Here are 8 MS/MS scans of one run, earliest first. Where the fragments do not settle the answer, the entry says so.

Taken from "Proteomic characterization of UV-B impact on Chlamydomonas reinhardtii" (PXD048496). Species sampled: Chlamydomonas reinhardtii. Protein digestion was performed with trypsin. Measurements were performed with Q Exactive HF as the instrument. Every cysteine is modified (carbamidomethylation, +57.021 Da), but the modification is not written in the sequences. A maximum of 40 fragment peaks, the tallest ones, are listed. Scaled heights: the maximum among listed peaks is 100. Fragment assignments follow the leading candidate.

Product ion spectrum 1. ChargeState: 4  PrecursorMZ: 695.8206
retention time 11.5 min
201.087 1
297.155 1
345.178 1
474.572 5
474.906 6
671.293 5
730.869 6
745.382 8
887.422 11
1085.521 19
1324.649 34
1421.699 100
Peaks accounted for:
b2	201.087
int. PAAG	297.155
int. KES	345.178
y14 3+	474.572
y14 3+ iso1	474.906
y6	745.382
y10	1085.521
y13	1324.649
y14	1421.699
First choice: AEGEDKDAAGASDAAPPAAGPDAPKESER
Match confidence: low, 60%
Other contenders: none of these - low, 40%

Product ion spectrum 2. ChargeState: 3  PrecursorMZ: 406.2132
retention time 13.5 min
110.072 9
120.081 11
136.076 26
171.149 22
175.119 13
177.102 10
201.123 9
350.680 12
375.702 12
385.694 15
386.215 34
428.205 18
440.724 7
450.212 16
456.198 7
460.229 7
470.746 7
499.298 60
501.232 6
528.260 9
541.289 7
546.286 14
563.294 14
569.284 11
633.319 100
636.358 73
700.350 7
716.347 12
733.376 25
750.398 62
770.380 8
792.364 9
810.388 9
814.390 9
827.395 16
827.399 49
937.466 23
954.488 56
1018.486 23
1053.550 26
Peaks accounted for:
Imm-H	110.072
Imm-F	120.081
a2	171.149
y1	175.119
y5 2+	350.680
b7-NH3 2+	375.702
y3-CH4SO	386.215
y3	450.212
int. GFNH	456.198
y4-CH4SO	499.298
y8-NH3 2+	501.232
y4	563.294
y5-CH4SO	636.358
y5	700.350
b7-NH3	750.398
y6	814.390
y8-CH4SO	954.488
y8	1018.486
y9-CH4SO	1053.550
First choice: VVGFNHIQM(+15.99)R
Match confidence: high, 99%
Modifications: oxidation on M9
Precursor error: -0.4 ppm
Organism: Chlamydomonas reinhardtii
Order not shown by the fragments: G3-F4, Q8-M9
Likely interfering peptide: YDIGHSEIER (3+, m/z 406.86): y4 546.286, y5 633.319, y6 770.380, y7 827.395

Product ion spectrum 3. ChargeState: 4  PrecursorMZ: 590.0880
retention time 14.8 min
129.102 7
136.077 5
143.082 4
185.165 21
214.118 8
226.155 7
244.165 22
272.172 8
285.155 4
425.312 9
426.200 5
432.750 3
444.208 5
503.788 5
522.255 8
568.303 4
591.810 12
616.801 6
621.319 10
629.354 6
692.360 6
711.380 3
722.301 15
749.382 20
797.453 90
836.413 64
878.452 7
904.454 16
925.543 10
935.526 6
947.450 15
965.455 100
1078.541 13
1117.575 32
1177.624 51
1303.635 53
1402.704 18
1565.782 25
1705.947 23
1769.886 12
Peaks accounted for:
y1-H2O	129.102
b2	143.082
b3	214.118
b4	285.155
b12 2+	503.788
y7	629.354
y17-NH3 2+	711.380
y9	797.453
y10	925.543
y20	1705.947
First choice: AAAAAAPKPVASAAAAAAKPAAPSGGIK
Match confidence: fairly high, 90%
Modifications: none
Precursor error: +0.1 ppm
Organism: Chlamydomonas reinhardtii
Order not shown by the fragments: A5-K8, P9-S12, P20-A21, A22-K28
Likely interfering peptide: VIESGAVYDPK (2+, m/z 589.31): y2 244.165, y4 522.255, y5 621.319, y6 692.360, y7 749.382, y8 836.413, y9 965.455, y10 1078.541

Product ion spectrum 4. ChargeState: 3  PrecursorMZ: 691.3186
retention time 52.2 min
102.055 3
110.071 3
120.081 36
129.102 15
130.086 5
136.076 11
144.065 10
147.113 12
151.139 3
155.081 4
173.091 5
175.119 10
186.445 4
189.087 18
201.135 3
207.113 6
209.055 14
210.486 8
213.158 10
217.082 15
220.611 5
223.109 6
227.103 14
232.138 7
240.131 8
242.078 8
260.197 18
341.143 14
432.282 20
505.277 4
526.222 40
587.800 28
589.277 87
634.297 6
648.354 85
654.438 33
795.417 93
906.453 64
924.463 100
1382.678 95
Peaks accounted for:
Imm-E	102.055
Imm-F	120.081
y1-H2O	129.102
y1-NH3	130.086
y1	147.113
int. AT-H2O	155.081
int. AT	173.091
a2	189.087
b2	217.082
int. PE	227.103
y2	260.197
int. PEN	341.143
y4	432.282
int. PENNA	526.222
y6	648.354
y7	795.417
y8-H2O	906.453
y8	924.463
First choice: DTPENNAATSFEFSEATLK
Match confidence: fairly high, 90%
Modifications: none
Precursor error: -2.0 ppm
Organism: Chlamydomonas reinhardtii
Order not shown by the fragments: D1-T2, P3-F11, S14-E15, A16-T17

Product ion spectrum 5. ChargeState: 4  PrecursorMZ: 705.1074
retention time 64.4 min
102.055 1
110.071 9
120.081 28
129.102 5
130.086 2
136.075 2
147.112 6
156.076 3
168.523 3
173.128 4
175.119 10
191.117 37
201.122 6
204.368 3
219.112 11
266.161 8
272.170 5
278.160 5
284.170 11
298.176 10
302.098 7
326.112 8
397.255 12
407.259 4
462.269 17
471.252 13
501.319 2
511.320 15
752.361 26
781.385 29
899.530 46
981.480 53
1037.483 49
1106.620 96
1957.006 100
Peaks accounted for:
Imm-E	102.055
Imm-H	110.071
Imm-F	120.081
y1-H2O	129.102
y1-NH3	130.086
y1	147.112
a2	191.117
b2	219.112
y2-H2O	266.161
y2	284.170
int. DAD	302.098
y3	397.255
y10	1106.620
y17	1957.006
First choice: AFEDADVIHVEDRVDPVGDLDIIHK
Match confidence: fairly high, 90%
Modifications: none
Precursor error: +0.9 ppm
Organism: Chlamydomonas reinhardtii
Order not shown by the fragments: A1-F2, E3-I8, H9-D15, P16-I22

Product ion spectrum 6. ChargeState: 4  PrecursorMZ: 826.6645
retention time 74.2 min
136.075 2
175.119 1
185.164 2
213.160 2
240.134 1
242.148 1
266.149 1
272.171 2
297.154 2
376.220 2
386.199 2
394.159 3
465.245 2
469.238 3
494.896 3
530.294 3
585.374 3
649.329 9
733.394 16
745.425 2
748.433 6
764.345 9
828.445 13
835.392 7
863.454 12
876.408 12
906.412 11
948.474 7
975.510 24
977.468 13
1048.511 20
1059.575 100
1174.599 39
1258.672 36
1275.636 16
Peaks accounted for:
y1	175.119
int. AAP	240.134
b4-H2O	297.154
b5	386.199
b6-H2O	469.238
y7	649.329
y8	764.345
y9	835.392
y10	906.412
b11	948.474
y11	977.468
y12	1048.511
First choice: AAATATTSTATVATAAPAAAATAAAGAAAAAADTASGSAR
Match confidence: low, 60%
Other contenders: none of these - low, 40%

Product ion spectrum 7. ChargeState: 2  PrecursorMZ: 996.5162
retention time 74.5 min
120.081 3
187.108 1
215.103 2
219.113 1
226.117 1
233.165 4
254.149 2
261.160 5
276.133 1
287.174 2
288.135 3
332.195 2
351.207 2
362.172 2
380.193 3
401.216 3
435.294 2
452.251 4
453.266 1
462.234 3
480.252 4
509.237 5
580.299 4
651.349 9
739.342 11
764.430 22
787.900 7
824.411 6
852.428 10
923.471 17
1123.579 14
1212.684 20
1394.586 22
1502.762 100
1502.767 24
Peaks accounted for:
Imm-F	120.081
int. APG	226.117
a2	233.165
b2	261.160
b3	332.195
int. PGPQ	380.193
b4-H2O	401.216
y4	452.251
int. PGPQE	509.237
y5	580.299
y6	651.349
y7	764.430
b9-NH3	852.428
y10	1123.579
y14	1502.767
First choice: LFASAPGPQEMVLAQSFAK
Match confidence: fairly high, 90%
Modifications: none
Precursor error: -0.4 ppm
Organism: Chlamydomonas reinhardtii
Order not shown by the fragments: L1-F2, S4-A5, P6-Q9, E10-V12, S16-K19

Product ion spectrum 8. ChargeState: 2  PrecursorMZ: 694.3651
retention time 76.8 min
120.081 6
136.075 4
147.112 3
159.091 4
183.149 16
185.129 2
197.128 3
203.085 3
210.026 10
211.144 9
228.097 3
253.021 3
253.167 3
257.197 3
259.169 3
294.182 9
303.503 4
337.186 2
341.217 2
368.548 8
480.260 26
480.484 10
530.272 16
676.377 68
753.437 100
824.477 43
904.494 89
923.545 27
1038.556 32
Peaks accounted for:
Imm-F	120.081
Imm-W	159.091
int. PV	197.128
b2	203.085
int. PPV	294.182
y6	753.437
y7	824.477
y8	923.545
First choice: AMFDVAPPVVWR
Match confidence: fairly high, 90%
Modifications: none
Precursor error: +2.8 ppm
Organism: Chlamydomonas reinhardtii
Order not shown by the fragments: A1-M2, F3-D4, P7-R12